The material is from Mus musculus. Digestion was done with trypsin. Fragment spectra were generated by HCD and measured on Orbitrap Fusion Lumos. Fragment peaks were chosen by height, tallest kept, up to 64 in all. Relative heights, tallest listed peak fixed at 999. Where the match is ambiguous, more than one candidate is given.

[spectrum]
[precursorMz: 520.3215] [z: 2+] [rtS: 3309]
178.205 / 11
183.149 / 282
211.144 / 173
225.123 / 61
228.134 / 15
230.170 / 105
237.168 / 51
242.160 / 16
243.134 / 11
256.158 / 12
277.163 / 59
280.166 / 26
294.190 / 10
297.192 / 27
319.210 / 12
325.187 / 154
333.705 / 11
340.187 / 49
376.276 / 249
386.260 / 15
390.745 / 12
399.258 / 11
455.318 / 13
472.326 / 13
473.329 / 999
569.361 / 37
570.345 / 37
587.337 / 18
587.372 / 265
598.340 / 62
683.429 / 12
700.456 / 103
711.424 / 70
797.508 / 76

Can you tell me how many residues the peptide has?
Its length is 8 residues.

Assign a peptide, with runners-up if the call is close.
LPGGLEPK(tmt) (95%)

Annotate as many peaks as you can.
376.276 is y1, 473.329 is y2, 211.144 is b2, 325.187 is b4, 455.318 is y2-H2O, 183.149 is a2, 297.192 is a4, 225.123 is internal LE-H2O, 228.134 is internal GGL, 243.134 is internal LE, 340.187 is internal LEP, 230.170 is tag ion

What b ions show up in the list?
b2 and b4.